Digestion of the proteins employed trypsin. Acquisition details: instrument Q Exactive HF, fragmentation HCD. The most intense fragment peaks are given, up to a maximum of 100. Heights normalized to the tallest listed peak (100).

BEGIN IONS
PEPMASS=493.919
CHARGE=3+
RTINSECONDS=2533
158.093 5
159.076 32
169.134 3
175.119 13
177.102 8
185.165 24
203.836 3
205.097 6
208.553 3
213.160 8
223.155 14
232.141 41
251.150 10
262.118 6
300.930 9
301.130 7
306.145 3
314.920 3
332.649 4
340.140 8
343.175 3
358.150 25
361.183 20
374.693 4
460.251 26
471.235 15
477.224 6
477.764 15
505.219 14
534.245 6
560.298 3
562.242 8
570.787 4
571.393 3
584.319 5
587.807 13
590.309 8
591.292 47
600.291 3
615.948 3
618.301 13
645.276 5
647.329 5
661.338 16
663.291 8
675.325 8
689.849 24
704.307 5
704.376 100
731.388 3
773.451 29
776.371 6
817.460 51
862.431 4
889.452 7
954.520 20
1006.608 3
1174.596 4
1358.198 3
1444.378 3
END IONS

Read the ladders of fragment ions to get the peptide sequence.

Taking the precursor at m/z 493.919 with its charge of 3+, we get a neutral mass of 1478.735 Da.

The y series is read from the C-terminus and starts from water plus a proton (19.018):
y1 175.119: +156.101 = R
y2 232.141: +57.022 = G
y3 361.183: +129.042 = E
y4 460.251: +99.068 = V
y5 591.292: +131.041 = M
y6 704.376: +113.084 = L/I
y7 817.460: +113.084 = L/I
y8 954.520: +137.060 = H
y10 1174.596: +220.076 = a gap that may be G + Y (this step gives no order)
Taking the last y ion from MH+ leaves 305.15 = residues not identified by this step

Take a proton (1.007) as the start and read the b series from the N-terminus:
b2 159.076: +158.069 = a gap that may be A + S, or G + T (this step gives no order)
b3 306.145: +147.069 = F
b? 663.291: +357.146 = residues not identified by this step
b? 776.371: +113.080 = L/I
b? 889.452: +113.081 = L/I

From these steps alone: {158.069}F{220.076}HLLMVEGR. I and L are not distinguished.

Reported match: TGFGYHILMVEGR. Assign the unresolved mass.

158.069 Da is TG, whose residues add up to 158.069.
220.076 Da is GY, whose residues add up to 220.085.
Total: 1478.734 Da calculated, 1478.735 Da from the precursor.

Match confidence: firm
Fragment ions: y1-NH3 at 158.093 | b2 at 159.076 | y1 at 175.119 | internal GF-CO at 177.102 | internal GF at 205.097 | internal HI-CO at 223.155 | y2 at 232.141 | internal HI at 251.150 | internal GFG at 262.118 | internal YH at 301.130 | b3 at 306.145 | y3-H2O at 343.175 | internal GYH at 358.150 | y3 at 361.183 | y4 at 460.251 | internal GYHI at 471.235 | y8++ at 477.764 | internal FGYH at 505.219 | y10++ at 587.807 | y5 at 591.292 | b6-H2O at 645.276 | y11++ at 661.338 | b6 at 663.291 | y12++ at 689.849 | y6 at 704.376 | b7 at 776.371 | y7 at 817.460 | b8 at 889.452 | y8 at 954.520 | y10 at 1174.596